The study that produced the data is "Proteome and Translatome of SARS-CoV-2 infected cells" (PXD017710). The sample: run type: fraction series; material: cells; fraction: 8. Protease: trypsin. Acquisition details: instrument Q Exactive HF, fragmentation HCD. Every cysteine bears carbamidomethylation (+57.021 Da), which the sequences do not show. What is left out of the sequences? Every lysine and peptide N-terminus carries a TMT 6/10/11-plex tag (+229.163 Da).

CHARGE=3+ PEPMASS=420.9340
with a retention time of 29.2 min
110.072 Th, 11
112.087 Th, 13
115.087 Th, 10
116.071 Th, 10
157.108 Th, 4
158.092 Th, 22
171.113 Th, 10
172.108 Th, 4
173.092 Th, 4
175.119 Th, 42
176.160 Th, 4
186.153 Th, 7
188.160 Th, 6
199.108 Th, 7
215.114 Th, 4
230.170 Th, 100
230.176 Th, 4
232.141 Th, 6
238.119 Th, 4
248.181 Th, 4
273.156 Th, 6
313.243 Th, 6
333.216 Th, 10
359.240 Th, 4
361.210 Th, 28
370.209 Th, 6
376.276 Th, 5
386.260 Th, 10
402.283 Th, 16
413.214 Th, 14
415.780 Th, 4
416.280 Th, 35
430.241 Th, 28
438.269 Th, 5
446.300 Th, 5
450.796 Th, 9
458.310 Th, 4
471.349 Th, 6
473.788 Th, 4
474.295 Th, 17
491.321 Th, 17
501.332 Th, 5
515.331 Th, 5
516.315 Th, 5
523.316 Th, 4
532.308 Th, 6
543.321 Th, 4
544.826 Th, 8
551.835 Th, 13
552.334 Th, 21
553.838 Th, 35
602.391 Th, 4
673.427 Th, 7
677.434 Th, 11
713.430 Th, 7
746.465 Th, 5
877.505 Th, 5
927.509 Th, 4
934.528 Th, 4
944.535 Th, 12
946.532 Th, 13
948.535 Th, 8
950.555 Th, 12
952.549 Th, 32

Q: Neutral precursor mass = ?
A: 1259.780 Da, where the mass equals 3 times (m/z − 1.00728).

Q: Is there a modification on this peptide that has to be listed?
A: No modifications to list.

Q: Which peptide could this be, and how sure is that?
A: {"MLKPTGR": 0.99}

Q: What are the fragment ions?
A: tag ion 230.17, y1+ 175.12, b3++ 416.28, b1+ 361.21, y4+ 430.24, y1-NH3+ 158.09, b2+ 474.30, y4-NH3+ 413.21, R-NH3 immonium 112.09, a1+ 333.22, y6++ 450.80, y2+ 232.14, a2+ 446.30, b5++ 515.33, y1-H2O+ 157.11, y2-NH3+ 215.11

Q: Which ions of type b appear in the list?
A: b1, b2, b3 and b5.

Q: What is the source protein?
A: Exosome complex exonuclease RRP44 (DIS3, Q9Y2L1), residues 338 to 344.

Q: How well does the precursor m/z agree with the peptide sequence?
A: The calculated value is m/z 420.9336, and the resulting error is +1.0 ppm.

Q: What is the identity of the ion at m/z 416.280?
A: At m/z 416.280: b3++, corresponding to the first 3 residues (MLK), charge 2+.